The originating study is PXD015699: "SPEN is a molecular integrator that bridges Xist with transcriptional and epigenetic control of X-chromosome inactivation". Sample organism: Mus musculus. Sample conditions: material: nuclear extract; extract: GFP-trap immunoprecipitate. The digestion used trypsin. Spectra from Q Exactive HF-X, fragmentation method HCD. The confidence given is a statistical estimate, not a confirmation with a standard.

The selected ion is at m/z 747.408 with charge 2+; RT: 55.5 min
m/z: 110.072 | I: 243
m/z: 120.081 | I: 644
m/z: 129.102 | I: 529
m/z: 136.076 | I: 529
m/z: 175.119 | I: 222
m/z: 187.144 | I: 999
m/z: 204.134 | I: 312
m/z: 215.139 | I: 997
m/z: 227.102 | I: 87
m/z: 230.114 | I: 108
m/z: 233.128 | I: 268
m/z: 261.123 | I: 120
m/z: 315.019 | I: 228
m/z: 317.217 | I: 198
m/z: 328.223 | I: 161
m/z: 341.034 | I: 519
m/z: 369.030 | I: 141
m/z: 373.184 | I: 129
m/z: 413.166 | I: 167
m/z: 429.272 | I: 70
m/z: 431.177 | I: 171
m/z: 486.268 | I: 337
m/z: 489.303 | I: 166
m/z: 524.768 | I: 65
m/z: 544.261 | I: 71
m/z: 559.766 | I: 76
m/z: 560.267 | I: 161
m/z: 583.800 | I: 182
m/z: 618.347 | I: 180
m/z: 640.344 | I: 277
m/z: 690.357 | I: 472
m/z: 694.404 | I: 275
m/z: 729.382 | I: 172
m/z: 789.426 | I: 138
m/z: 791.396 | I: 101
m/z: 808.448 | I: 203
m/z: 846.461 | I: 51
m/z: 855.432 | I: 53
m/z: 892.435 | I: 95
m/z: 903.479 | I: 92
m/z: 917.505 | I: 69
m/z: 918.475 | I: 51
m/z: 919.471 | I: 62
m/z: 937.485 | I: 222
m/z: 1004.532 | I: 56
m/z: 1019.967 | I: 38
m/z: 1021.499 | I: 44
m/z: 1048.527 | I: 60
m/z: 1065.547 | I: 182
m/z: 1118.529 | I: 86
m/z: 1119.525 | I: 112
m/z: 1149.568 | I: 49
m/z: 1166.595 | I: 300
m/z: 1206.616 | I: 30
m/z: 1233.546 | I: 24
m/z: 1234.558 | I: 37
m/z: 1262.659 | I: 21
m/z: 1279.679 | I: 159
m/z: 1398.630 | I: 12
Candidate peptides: {"TLLTQENPFFRK": "99%"}
Modifications: none; Elemental formula: C69H108N18O19; Monoisotopic mass: 1492.8038 Da; Explained intensity: 48%; Bonds covered: 6 of 11; Protein match: RNA cytosine C(5)-methyltransferase NSUN2 (Nsun2, Q1HFZ0); Location: 628-639; Organism: Mus musculus; Neutral mass: 1492.801 Da
Interpreted peaks:
m/z: 110.072 | I: 243 [?]
m/z: 120.081 | I: 644 [immonium F]
m/z: 129.102 | I: 529 [y1-H2O]
m/z: 136.076 | I: 529 [?]
m/z: 175.119 | I: 222 [?]
m/z: 187.144 | I: 999 [a2]
m/z: 204.134 | I: 312 [?]
m/z: 215.139 | I: 997 [b2]
m/z: 227.102 | I: 87 [?]
m/z: 230.114 | I: 108 [TQ internal]
m/z: 233.128 | I: 268 [?]
m/z: 261.123 | I: 120 [?]
m/z: 315.019 | I: 228 [?]
m/z: 317.217 | I: 198 [?]
m/z: 328.223 | I: 161 [b3]
m/z: 341.034 | I: 519 [?]
m/z: 369.030 | I: 141 [?]
m/z: 373.184 | I: 129 [?]
m/z: 413.166 | I: 167 [?]
m/z: 429.272 | I: 70 [b4]
m/z: 431.177 | I: 171 [?]
m/z: 486.268 | I: 337 [?]
m/z: 489.303 | I: 166 [?]
m/z: 524.768 | I: 65 [y8-NH3++]
m/z: 544.261 | I: 71 [?]
m/z: 559.766 | I: 76 [?]
m/z: 560.267 | I: 161 [?]
m/z: 583.800 | I: 182 [y9++]
m/z: 618.347 | I: 180 [?]
m/z: 640.344 | I: 277 [y10++]
m/z: 690.357 | I: 472 [?]
m/z: 694.404 | I: 275 [y5]
m/z: 729.382 | I: 172 [?]
m/z: 789.426 | I: 138 [?]
m/z: 791.396 | I: 101 [?]
m/z: 808.448 | I: 203 [y6]
m/z: 846.461 | I: 51 [?]
m/z: 855.432 | I: 53 [?]
m/z: 892.435 | I: 95 [?]
m/z: 903.479 | I: 92 [?]
m/z: 917.505 | I: 69 [?]
m/z: 918.475 | I: 51 [?]
m/z: 919.471 | I: 62 [y7-H2O]
m/z: 937.485 | I: 222 [y7]
m/z: 1004.532 | I: 56 [?]
m/z: 1019.967 | I: 38 [?]
m/z: 1021.499 | I: 44 [?]
m/z: 1048.527 | I: 60 [y8-NH3]
m/z: 1065.547 | I: 182 [y8]
m/z: 1118.529 | I: 86 [?]
m/z: 1119.525 | I: 112 [?]
m/z: 1149.568 | I: 49 [y9-NH3]
m/z: 1166.595 | I: 300 [y9]
m/z: 1206.616 | I: 30 [?]
m/z: 1233.546 | I: 24 [?]
m/z: 1234.558 | I: 37 [?]
m/z: 1262.659 | I: 21 [y10-NH3]
m/z: 1279.679 | I: 159 [y10]
m/z: 1398.630 | I: 12 [?]